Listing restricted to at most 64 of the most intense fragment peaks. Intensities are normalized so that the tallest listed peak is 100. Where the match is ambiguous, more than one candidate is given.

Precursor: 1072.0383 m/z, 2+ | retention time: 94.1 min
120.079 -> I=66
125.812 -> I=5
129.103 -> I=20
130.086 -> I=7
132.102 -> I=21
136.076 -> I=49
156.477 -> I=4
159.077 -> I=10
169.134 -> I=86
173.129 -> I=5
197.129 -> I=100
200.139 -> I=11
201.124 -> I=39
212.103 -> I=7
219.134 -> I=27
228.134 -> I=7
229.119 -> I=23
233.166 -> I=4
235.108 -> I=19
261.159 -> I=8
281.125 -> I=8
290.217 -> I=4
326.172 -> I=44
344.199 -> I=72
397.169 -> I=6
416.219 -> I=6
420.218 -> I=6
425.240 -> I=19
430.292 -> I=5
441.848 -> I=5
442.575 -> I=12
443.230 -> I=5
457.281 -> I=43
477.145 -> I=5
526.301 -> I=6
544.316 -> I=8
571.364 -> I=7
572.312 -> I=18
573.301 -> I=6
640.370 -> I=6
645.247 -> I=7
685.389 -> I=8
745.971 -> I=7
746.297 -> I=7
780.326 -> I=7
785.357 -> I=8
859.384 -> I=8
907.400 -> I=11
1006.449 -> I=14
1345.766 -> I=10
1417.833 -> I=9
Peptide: DLPVFLITDDKGNDFYASL - 90%
Mods: none
Chemical formula: C99H147N21O32
Calculated monoisotopic mass: 2142.0521 Da
Matched intensity: 48%
Cleavages seen: 7 of 18
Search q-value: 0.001
Source protein: Hydrolyase, tartrate beta subunit/fumarate domain-containing protein, Fe-S type (HMPREF9195_01402, A0AA87TEQ4)
Protein positions: 529-547
Residues the ladder does not order: D1-L2, I7-A17
Labelled peaks: 120.079 immonium F, 132.102 y1, 136.076 immonium Y, 201.124 a2, 219.134 y2, 229.119 b2, 326.172 b3, 344.199 PVF internal, 425.240 b4, 457.281 LPVF internal, 544.316 a5, 572.312 b5, 685.389 b6

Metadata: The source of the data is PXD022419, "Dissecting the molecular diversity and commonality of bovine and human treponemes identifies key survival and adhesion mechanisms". Recorded for this sample: organism: Treponema sp. T19; material: cell pellet. Proteins were subjected to digestion with trypsin. Which instrument? Q Exactive.